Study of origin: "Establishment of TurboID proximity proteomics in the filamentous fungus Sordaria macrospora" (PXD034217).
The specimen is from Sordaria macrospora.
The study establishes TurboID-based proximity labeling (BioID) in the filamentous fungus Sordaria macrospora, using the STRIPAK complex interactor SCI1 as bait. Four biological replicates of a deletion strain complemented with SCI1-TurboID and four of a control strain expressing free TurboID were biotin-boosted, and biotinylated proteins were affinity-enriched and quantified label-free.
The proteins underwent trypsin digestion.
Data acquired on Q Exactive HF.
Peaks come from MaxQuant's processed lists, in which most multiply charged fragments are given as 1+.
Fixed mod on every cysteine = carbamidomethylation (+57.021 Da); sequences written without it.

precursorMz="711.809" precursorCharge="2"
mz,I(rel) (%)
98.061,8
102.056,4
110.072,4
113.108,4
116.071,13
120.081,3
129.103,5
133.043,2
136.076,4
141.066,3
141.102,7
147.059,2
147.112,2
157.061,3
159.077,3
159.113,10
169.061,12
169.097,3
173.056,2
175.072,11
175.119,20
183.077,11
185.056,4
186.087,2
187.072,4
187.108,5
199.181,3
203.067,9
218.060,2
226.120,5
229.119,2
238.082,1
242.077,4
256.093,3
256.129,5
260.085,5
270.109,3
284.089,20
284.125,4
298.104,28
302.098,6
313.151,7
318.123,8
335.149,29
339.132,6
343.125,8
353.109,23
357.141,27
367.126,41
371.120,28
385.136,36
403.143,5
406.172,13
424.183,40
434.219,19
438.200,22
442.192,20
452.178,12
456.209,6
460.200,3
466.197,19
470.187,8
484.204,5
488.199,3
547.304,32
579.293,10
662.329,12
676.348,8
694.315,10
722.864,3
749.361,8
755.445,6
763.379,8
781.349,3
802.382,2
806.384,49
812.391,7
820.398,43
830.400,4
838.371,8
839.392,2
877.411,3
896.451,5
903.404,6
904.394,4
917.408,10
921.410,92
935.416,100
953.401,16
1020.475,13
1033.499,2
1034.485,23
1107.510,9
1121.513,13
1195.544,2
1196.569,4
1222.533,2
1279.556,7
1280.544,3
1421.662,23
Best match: E(+14.02)GDSVDGSDLVCR (confidence 80%)
Neutral mass: 1421.603 Da
Matched peaks: [(116.07, "a(1)+"), (133.04, "imm C(cam)"), (175.12, "y(1)+"), (183.08, "b(2)-H2O+"), (242.08, "int GDS-H2O"), (260.09, "int GDS"), (298.10, "b(3)-H2O+"), (318.12, "y(2)-NH3+"), (335.15, "y(2)+"), (385.14, "b(4)-H2O+"), (403.14, "b(4)+"), (434.22, "y(3)+"), (484.20, "b(5)-H2O+"), (547.30, "y(4)+"), (662.33, "y(5)+"), (749.36, "y(6)+"), (806.38, "y(7)+"), (903.40, "y(8)-H2O+"), (921.41, "y(8)+"), (1020.48, "y(9)+"), (1107.51, "y(10)+"), (1222.53, "y(11)+"), (1279.56, "y(12)+")]